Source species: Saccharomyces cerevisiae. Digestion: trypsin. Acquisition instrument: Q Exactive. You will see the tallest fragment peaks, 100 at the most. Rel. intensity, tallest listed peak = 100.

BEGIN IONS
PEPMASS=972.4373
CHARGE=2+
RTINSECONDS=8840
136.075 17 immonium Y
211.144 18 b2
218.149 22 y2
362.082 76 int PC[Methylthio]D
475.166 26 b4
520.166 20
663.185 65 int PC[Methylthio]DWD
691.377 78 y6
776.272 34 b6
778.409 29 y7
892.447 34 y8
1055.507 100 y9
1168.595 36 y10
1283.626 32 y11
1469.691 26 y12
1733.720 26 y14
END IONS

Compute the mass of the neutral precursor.
The calculation (m/z − 1.00728) × 2 returns 1942.860 Da.

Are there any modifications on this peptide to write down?
Yes, the following: methylthio (MMTS) blocking on C3.

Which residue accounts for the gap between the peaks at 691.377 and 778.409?
A residue mass of 87.032, that of serine (S), matches the observed gap of 87.032.

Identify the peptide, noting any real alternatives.
IPC[Methylthio]DWDIYNSPTFQAK (0.99)

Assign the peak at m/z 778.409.
For m/z 778.409, the assignment is y7: the last 7 residues (SPTFQAK), charge 1+.

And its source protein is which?
Uncharacterized endoplasmic reticulum membrane protein YJR015W (YJR015W, P47090), residues 158 to 173.

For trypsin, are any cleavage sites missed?
There are none.